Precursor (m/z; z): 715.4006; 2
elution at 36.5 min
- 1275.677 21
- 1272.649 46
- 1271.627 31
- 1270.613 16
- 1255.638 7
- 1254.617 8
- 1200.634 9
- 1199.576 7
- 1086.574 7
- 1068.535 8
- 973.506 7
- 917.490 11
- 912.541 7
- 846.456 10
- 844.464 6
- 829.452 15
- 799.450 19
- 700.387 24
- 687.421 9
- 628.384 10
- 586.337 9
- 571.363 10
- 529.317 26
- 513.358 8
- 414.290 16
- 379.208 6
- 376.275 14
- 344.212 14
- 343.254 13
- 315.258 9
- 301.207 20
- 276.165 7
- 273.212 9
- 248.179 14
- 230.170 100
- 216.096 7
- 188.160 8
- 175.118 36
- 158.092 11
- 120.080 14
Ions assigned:
| m/z | ion |
|---|---|
| 175.12 | y1 +R |
| 844.46 | y7 |
| 973.51 | y8 +E |
| 1086.57 | y9 +L |
| 344.21 | b1 +(tmt)-N |
| 586.34 | b3 +LE |
| 700.39 | b4 +N |
| 799.45 | b5 +V |
| 912.54 | b6 +I |
| 158.09 | y1-NH3 |
| 230.17 | tag ion |
Candidates: {"(tmt)-NLENVIQSQR": "99%"}
Modifications: a TMT 6/10/11-plex tag on the N-terminus; Error: -1.5 ppm; Explained intensity: 38%; Organism: Homo sapiens; Neutral mass: 1428.787 Da

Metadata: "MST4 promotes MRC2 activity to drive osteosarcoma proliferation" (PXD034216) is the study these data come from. Biological source: Homo sapiens. Sample conditions: strain: SaOS-2; material: osteosarcoma cells; tmt mix: MST4 overexpression and empty vector control, three replicates each. Protease used: trypsin. Instrument: Orbitrap Fusion, HCD.